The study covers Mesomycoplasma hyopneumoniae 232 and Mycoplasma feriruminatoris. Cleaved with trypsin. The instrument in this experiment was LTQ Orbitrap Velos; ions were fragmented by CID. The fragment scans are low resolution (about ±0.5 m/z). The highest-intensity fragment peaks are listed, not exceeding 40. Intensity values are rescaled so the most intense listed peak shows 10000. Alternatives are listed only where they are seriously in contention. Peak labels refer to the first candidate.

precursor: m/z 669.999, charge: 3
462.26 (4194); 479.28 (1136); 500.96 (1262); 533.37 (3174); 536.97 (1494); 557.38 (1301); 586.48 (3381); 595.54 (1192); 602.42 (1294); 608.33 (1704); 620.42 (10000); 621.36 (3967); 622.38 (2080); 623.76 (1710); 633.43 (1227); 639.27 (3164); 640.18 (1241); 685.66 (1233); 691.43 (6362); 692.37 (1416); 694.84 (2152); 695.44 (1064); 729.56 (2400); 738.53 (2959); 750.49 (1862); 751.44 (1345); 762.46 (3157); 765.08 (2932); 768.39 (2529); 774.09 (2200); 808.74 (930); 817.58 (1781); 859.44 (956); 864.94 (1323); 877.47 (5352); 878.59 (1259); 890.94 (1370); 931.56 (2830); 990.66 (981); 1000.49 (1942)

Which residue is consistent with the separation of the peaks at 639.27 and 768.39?
Observed difference: 129.12. Matching residue: glutamate (E). Residue mass: 129.04.

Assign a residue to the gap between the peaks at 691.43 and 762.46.
Measured gap 71.03 versus residue mass 71.04: a match to alanine (A).

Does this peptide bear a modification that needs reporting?
No modifications to list.

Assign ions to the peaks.
y4 (462.26), y5 (533.37), y6 (620.42), y7 (691.43), y8 (762.46), y9 (877.47), y10 (990.66), y13++ (685.66), y17++ (890.94), b6 (639.27), b7 (768.39), b11++ (623.76), b13++ (694.84), b14++ (738.53), b15++ (774.09), b16++ (817.58), b9-H2O (1000.49), b9-H2O++ (500.96), b10-H2O++ (557.38), b14-H2O++ (729.56), b15-H2O++ (765.08), b17-H2O++ (864.94), b8 or b18++ (931.56), y6 iso1 (621.36), b6 iso1 (640.18), y7 iso1 (692.37), y9 iso1 (878.59)

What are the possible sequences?
#1 LNSPNLEYSLDAASASLDK (confidence 0.99)

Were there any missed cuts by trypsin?
It has none.

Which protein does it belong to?
Protein p97 cilium adhesin (P97, Q601L9, Mesomycoplasma hyopneumoniae), residues 399 to 417.

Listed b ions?
b6, b7, b11, b13, b14, b15 and b16.